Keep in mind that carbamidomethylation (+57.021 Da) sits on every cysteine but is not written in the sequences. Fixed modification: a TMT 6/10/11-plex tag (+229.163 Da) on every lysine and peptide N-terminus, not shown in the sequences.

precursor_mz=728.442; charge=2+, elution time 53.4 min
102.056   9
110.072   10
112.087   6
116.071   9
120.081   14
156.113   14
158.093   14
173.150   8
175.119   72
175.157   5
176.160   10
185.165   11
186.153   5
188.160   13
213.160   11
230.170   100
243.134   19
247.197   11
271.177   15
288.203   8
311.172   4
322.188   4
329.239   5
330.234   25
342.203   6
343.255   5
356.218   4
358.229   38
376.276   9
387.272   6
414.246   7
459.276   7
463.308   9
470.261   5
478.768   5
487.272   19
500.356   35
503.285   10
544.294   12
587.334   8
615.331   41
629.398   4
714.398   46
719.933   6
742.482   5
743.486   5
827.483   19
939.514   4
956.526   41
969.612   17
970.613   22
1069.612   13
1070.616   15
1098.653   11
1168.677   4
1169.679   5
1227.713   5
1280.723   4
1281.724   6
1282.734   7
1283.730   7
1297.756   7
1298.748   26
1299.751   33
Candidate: QEGAVLELVIR [99%]
Molecular formula: C62[13C]4H115N16[15N]O19
Share of listed intensity explained: 69%
Bonds covered: 10 of 10
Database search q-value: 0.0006
Source protein: Obscurin (Obscn, A2AAJ9)
Position in protein: 3666-3676
Organism: Mus musculus
Observed mass: 1454.869 Da
Annotated peaks:
- imm. E, 102.056
- imm. R-17, 112.087
- y_1-17, 158.093
- y_1, 175.119
- VL-28 internal, 185.165
- VL internal, 213.160
- tag ion, 230.170
- LE internal, 243.134
- y_2-17, 271.177
- y_2, 288.203
- a_1, 330.234
- VLE internal, 342.203
- LEL internal, 356.218
- b_1, 358.229
- y_3, 387.272
- a_2, 459.276
- b_2, 487.272
- y_4, 500.356
- b_3, 544.294
- a_4, 587.334
- b_4, 615.331
- y_5, 629.398
- b_5, 714.398
- p-17^2, 719.933
- y_6, 742.482
- b_6, 827.483
- b_7, 956.526
- y_9, 969.612
- b_8, 1069.612
- b_8 13C, 1070.616
- y_10, 1098.653
- b_9, 1168.677
- b_9 13C, 1169.679

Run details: The sample was obtained from Mus musculus. Sample conditions: strain: C57BL/6 background; material: tibialis anterior muscle; health: mixed: healthy and Duchenne muscular dystrophy models; time: 80 weeks of age; multiplexed genotypes: wild type, mdx, mdx52 (3 mice each); fraction: IEF fraction 44. The proteins underwent trypsin digestion. The fragmentation method was HCD, and the measurements were made on Q Exactive.